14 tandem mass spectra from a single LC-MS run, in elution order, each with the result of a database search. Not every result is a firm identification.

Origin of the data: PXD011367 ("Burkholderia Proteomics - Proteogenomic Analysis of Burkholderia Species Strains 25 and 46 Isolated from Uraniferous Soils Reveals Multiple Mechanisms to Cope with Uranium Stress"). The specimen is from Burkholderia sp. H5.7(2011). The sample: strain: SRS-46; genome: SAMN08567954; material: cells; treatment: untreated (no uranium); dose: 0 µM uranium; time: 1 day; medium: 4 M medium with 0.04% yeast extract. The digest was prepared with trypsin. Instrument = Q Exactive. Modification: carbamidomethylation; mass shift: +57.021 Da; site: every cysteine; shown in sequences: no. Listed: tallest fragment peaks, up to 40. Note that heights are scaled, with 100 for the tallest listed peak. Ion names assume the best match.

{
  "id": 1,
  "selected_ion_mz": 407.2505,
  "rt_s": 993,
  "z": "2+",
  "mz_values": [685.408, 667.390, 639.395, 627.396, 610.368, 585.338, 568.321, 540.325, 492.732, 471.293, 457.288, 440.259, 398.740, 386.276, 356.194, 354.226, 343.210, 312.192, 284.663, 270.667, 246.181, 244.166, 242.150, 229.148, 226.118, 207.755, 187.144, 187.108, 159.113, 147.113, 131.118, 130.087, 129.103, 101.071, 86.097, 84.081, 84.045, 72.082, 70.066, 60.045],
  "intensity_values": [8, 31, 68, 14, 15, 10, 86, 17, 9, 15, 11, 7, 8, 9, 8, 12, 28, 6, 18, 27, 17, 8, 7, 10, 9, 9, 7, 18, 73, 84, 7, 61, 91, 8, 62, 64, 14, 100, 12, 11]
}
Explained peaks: 60.045 a(1); 70.066 imm P; 72.082 imm V; 84.045 imm Q-NH3; 84.081 imm K-NH3; 101.071 imm Q; 129.103 y(1)-H2O; 130.087 y(1)-NH3; 147.113 y(1); 159.113 a(2); 187.108 b(2); 226.118 int PQ; 246.181 y(2); 284.663 b(5)^2; 343.210 b(3); 398.740 precursor-NH3^2; 440.259 b(4); 471.293 y(4); 540.325 a(5); 568.321 b(5); 610.368 y(5)-NH3; 627.396 y(5); 639.395 a(6); 667.390 b(6)
Suggested sequence: SVRPQVK - 98%
Mass error: -0.5 ppm
Cleavages seen: 5 of 6

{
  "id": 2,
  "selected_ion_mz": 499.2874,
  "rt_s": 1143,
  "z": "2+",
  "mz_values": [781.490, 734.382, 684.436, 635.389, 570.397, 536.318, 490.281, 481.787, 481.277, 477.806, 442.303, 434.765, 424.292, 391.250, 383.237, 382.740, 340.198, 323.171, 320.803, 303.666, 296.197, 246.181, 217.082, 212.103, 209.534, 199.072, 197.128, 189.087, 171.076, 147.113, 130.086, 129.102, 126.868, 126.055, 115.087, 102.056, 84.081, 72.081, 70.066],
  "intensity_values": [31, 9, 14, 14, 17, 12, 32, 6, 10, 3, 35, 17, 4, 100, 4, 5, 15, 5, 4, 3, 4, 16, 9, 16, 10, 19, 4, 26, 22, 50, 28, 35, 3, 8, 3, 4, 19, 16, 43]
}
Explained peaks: 70.066 imm P; 72.081 imm V; 84.081 imm K-NH3; 102.056 a(1); 129.102 y(1)-H2O; 130.086 y(1)-NH3; 147.113 y(1); 189.087 a(2); 197.128 int PV; 199.072 b(2)-H2O; 212.103 int PN; 217.082 b(2); 246.181 y(2); 296.197 int PVV; 340.198 int PNK; 382.740 y(7)-NH3^2; 391.250 y(7)^2; 424.292 y(4)-H2O; 434.765 y(8)^2; 442.303 y(4); 490.281 precursor-H2O^2; 536.318 int PNKPV; 570.397 y(5); 635.389 int PNKPVV; 684.436 y(6); 734.382 b(7)-H2O; 781.490 y(7)
Suggested sequence: ESPNKPVVK - 99%
Mass error: -0.1 ppm
Cleavages seen: 7 of 8

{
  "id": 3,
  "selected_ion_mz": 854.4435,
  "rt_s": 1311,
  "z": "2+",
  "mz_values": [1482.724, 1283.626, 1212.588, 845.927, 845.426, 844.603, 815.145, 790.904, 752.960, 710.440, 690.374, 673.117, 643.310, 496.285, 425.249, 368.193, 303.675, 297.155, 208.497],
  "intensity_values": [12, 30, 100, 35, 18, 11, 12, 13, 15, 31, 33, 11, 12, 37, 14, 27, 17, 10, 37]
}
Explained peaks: 297.155 int QAP; 368.193 int QAPA; 425.249 b(5); 496.285 b(6); 643.310 y(7); 845.426 precursor-H2O^2; 845.927 precursor-NH3^2; 1212.588 y(13); 1283.626 y(14); 1482.724 y(17)
Suggested sequence: KPAGAAPATTQAPAGAGDR - 60%; else anything else - 40%

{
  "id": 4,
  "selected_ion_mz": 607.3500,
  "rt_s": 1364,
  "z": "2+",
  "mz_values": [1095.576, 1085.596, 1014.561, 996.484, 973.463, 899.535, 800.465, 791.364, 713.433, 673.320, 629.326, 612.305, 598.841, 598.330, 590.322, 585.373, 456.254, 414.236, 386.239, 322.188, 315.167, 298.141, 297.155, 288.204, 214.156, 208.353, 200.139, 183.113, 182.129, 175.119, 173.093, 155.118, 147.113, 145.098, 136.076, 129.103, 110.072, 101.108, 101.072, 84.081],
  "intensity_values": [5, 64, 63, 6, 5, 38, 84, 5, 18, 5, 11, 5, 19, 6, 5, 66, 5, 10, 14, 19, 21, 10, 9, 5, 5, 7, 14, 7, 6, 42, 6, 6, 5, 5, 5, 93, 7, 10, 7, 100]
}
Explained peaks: 84.081 imm K-NH3; 101.072 imm Q; 101.108 a(1); 175.119 y(1); 182.129 b(2)-H2O; 183.113 b(2)-NH3; 200.139 b(2); 288.204 y(2); 297.155 b(3)-H2O; 298.141 b(3)-NH3; 315.167 b(3); 386.239 a(4); 414.236 b(4); 585.373 y(5); 598.841 precursor-NH3^2; 612.305 b(6)-NH3; 629.326 b(6); 713.433 y(6); 800.465 y(7); 899.535 y(8); 1014.561 y(9); 1085.596 y(10)
Suggested sequence: KADVSQPTVIR - 99%
Mass error: +2.3 ppm
Cleavages seen: 8 of 10

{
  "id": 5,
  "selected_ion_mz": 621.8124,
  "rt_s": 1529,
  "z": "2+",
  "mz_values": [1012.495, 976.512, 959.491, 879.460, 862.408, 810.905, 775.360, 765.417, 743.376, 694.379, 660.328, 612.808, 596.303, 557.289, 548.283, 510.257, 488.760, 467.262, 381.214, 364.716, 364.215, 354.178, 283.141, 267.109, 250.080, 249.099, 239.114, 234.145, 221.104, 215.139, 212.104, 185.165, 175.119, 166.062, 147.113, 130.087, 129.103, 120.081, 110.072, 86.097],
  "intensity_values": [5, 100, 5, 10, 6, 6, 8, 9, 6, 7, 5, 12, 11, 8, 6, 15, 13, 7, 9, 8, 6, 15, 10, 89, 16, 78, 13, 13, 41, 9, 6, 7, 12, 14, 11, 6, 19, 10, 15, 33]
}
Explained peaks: 86.097 imm L/I; 110.072 imm H; 120.081 imm F; 129.103 y(1)-H2O; 130.087 y(1)-NH3; 147.113 y(1); 212.104 int PN; 234.145 y(2); 239.114 a(2); 249.099 b(2)-H2O; 267.109 b(2); 283.141 int PNA; 354.178 int PNAA; 381.214 y(3); 467.262 int PNAAI; 488.760 y(9)^2; 510.257 y(4); 548.283 y(10)-H2O^2; 557.289 y(10)^2; 596.303 int PNAAIE; 612.808 precursor-H2O^2; 694.379 y(6); 765.417 y(7); 862.408 b(8); 879.460 y(8); 959.491 y(9)-NH3; 976.512 y(9)
Suggested sequence: EHPNAAIEFSK - 99%
Mass error: +5.0 ppm
Cleavages seen: 9 of 10

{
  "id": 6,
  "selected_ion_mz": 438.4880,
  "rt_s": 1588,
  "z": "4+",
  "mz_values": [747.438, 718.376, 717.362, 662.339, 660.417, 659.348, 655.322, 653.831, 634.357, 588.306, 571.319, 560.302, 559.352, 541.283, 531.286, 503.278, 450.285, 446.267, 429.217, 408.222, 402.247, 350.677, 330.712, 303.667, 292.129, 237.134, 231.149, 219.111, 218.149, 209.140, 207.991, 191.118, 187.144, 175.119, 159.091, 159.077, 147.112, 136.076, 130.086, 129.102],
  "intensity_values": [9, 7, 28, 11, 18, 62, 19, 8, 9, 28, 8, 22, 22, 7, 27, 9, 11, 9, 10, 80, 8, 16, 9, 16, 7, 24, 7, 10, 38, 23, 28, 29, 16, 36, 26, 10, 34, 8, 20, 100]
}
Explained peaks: 129.102 y(1)-H2O; 130.086 y(1)-NH3; 147.112 y(1); 209.140 a(2); 218.149 y(2); 237.134 b(2); 503.278 y(5); 560.302 y(6); 588.306 y(12)^2
Suggested sequence: HVKPNPMKGTTGGVEAK - 90%
Mass error: +1.9 ppm
Cleavages seen: 6 of 16

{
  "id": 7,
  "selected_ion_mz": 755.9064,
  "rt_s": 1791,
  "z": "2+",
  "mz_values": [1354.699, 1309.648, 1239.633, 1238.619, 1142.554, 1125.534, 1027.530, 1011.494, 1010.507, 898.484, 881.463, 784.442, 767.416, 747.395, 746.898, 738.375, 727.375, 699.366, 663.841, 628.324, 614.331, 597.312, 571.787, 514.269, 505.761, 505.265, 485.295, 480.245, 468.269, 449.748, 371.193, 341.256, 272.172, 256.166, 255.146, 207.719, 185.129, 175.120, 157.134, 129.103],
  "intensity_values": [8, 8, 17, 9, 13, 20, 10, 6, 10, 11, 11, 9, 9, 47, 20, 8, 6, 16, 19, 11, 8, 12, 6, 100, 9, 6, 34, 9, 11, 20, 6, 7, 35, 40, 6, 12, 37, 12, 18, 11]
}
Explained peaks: 157.134 a(2); 175.120 y(1); 185.129 b(2); 255.146 y(2)-NH3; 256.166 b(3); 272.172 y(2); 371.193 int AAID; 449.748 y(8)^2; 468.269 y(4)-NH3; 485.295 y(4); 505.265 y(9)-H2O^2; 505.761 y(9)-NH3^2; 514.269 y(9)^2; 571.787 y(10)^2; 597.312 y(5)-NH3; 614.331 y(5); 628.324 y(11)^2; 663.841 y(12)^2; 699.366 y(13)^2; 746.898 precursor-H2O^2; 747.395 precursor-NH3^2; 767.416 y(7)-NH3; 784.442 y(7); 881.463 y(8)-NH3; 898.484 y(8); 1010.507 y(9)-NH3; 1027.530 y(9); 1125.534 y(10)-NH3; 1142.554 y(10); 1238.619 y(11)-NH3; 1239.633 b(12); 1309.648 y(12)-NH3
Suggested sequence: IAAIDENGLEGRPR - 99%
Mass error: +5.5 ppm
Cleavages seen: 11 of 13

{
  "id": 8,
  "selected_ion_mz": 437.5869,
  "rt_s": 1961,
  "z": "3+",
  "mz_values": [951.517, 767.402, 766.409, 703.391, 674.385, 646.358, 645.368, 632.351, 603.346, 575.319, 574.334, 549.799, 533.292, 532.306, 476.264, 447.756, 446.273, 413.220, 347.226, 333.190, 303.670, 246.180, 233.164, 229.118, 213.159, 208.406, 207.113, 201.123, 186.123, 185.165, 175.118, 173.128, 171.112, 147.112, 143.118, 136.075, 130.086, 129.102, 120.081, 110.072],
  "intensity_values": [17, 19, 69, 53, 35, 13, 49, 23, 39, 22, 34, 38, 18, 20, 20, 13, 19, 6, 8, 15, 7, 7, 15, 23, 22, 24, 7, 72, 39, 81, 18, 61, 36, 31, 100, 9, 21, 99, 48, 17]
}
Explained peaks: 120.081 imm F; 129.102 y(1)-H2O; 130.086 y(1)-NH3; 136.075 imm Y; 147.112 y(1); 185.165 a(2); 213.159 b(2); 246.180 y(2); 333.190 int FGK; 347.226 y(3); 446.273 int LFGK; 447.756 y(8)^2; 476.264 y(9)^2; 532.306 y(5); 533.292 b(10)^2; 549.799 y(10)^2; 603.346 y(6); 766.409 y(7); 951.517 y(9)
Suggested sequence: VLFGKYAGQTVK - 99%
Mass error: -0.4 ppm
Cleavages seen: 9 of 11

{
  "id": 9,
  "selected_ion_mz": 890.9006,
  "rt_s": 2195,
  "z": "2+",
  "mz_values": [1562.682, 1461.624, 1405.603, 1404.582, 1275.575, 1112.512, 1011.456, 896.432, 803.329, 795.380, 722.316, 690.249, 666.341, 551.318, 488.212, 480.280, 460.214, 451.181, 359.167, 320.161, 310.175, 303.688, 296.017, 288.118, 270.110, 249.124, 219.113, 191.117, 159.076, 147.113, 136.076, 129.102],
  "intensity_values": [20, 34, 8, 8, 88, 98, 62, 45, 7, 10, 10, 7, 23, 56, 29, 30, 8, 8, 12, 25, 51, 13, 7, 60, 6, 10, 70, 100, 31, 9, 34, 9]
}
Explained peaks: 129.102 y(1)-H2O; 136.076 imm Y; 147.113 y(1); 159.076 int TG; 191.117 a(2); 219.113 b(2); 249.124 int FT; 270.110 int TGE-H2O; 288.118 int TGE; 310.175 y(2); 320.161 b(3); 359.167 b(4)-H2O; 451.181 int TGEY; 480.280 y(4); 488.212 b(5)-H2O; 551.318 y(5); 666.341 y(6); 722.316 y(13)-H2O^2; 795.380 y(7); 896.432 y(8); 1011.456 y(9); 1112.512 y(10); 1275.575 y(11); 1461.624 y(13); 1562.682 y(14)
Suggested sequence: AFTGEYTDTEDAGIYK - 99%
Mass error: +1.5 ppm
Cleavages seen: 12 of 15

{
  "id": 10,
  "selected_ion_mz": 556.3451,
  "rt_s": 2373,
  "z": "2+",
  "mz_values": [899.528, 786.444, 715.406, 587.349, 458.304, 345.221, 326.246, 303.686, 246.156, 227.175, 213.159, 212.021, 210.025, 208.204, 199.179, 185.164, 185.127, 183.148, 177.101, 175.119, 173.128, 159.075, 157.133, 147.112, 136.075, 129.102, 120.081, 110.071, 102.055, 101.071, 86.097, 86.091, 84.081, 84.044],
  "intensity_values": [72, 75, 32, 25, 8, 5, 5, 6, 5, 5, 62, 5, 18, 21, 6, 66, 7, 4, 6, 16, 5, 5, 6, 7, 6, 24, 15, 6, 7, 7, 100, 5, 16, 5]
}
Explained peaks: 84.044 imm E-H2O; 86.097 imm L/I; 101.071 imm Q; 102.055 imm E; 157.133 int LA-CO; 175.119 y(1); 185.127 int LA; 185.164 a(2); 199.179 int LL-CO; 213.159 b(2); 227.175 int LL; 246.156 y(2); 326.246 b(3); 345.221 y(3); 458.304 y(4); 587.349 y(5); 715.406 y(6); 786.444 y(7); 899.528 y(8)
Suggested sequence: VLLAQEIVAR - 99%
Mass error: -0.4 ppm
Cleavages seen: 8 of 9

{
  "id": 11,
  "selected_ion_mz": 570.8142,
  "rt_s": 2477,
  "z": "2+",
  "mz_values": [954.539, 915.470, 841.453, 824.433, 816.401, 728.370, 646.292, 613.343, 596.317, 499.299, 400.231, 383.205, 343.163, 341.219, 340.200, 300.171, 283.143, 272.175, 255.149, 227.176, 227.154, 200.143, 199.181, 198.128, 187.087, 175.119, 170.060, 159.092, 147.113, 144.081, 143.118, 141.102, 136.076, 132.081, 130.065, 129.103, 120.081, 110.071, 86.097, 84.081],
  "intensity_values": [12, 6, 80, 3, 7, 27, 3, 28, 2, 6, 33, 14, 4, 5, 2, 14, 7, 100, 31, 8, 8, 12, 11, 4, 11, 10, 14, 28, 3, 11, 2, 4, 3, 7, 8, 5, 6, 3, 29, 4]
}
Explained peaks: 86.097 imm L/I; 159.092 imm W; 175.119 y(1); 199.181 int IL-CO; 227.176 int IL; 272.175 a(2); 300.171 b(2); 343.163 int LDN; 383.205 y(4)-NH3; 400.231 y(4); 499.299 y(5); 596.317 y(6)-NH3; 613.343 y(6); 728.370 y(7); 824.433 y(8)-NH3; 841.453 y(8); 954.539 y(9)
Suggested sequence: WILDNVPGAR - 99%
Mass error: +4.5 ppm
Cleavages seen: 7 of 9

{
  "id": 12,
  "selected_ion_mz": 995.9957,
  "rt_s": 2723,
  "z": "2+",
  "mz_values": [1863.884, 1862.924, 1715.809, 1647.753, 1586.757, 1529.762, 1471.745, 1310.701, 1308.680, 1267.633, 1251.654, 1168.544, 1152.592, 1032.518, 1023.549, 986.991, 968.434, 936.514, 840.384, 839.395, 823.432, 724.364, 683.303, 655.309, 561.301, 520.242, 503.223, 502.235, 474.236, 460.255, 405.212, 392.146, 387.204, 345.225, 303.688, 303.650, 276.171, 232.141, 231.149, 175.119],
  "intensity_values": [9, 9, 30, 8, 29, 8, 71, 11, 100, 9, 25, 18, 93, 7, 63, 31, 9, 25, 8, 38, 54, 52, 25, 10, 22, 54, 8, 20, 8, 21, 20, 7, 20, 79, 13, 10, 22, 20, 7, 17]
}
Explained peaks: 175.119 y(1); 232.141 y(2); 276.171 b(2); 345.225 y(3); 387.204 b(3)-H2O; 392.146 int FED; 405.212 b(3); 460.255 y(4); 502.235 b(4)-H2O; 520.242 b(4); 561.301 y(5); 655.309 a(5); 683.303 b(5); 724.364 y(6); 823.432 y(7); 839.395 b(7); 936.514 y(8); 968.434 b(8); 986.991 precursor-H2O^2; 1023.549 y(9); 1152.592 y(10); 1168.544 b(10); 1251.654 y(11); 1267.633 b(11); 1308.680 y(12); 1471.745 y(13); 1586.757 y(14); 1715.809 y(15)
Suggested sequence: KFEDYGVESIVYTDIGR - 98%
Mass error: +4.3 ppm
Cleavages seen: 15 of 16

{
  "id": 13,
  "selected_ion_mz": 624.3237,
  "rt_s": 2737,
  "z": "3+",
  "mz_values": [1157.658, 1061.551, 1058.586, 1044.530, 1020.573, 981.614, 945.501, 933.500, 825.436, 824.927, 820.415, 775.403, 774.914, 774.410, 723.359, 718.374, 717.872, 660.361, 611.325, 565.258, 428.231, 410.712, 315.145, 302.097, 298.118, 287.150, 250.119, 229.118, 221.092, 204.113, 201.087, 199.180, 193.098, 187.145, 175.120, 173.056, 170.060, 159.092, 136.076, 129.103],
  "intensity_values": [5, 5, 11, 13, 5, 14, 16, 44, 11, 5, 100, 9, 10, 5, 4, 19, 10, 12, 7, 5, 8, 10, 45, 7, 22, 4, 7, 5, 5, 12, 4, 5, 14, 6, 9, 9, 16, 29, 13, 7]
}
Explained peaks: 173.056 b(2); 175.120 y(1); 302.097 b(3); 660.361 y(5); 775.403 y(6); 945.501 y(8); 1058.586 y(9); 1157.658 y(10)
Suggested sequence: GDEVEAIVLGIDVEKER - 90%
Mass error: -10.2 ppm
Cleavages seen: 8 of 16

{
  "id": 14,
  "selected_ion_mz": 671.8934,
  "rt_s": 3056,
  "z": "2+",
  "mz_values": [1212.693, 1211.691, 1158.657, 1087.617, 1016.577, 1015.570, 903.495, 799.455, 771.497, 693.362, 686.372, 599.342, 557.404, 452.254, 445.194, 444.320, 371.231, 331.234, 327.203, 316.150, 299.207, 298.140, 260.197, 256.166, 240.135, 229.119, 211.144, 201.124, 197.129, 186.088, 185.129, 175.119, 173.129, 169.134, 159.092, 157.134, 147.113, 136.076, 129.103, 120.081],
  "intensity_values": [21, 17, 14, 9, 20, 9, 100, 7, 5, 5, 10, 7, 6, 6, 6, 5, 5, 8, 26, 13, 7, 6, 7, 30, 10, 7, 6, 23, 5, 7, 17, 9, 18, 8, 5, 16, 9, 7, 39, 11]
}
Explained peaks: 120.081 imm F; 157.134 a(2); 175.119 y(1); 185.129 b(2); 211.144 int LP; 256.166 b(3); 299.207 a(4); 327.203 b(4); 452.254 y(7)^2; 693.362 y(5); 903.495 y(7); 1016.577 y(8); 1087.617 y(9); 1158.657 y(10)
Suggested sequence: ALAALPLFEIER - 90%; else AIAALPLFEIER - 10%
These differ only by I and L, which have the same mass.
Mass error: +4.9 ppm
Cleavages seen: 6 of 11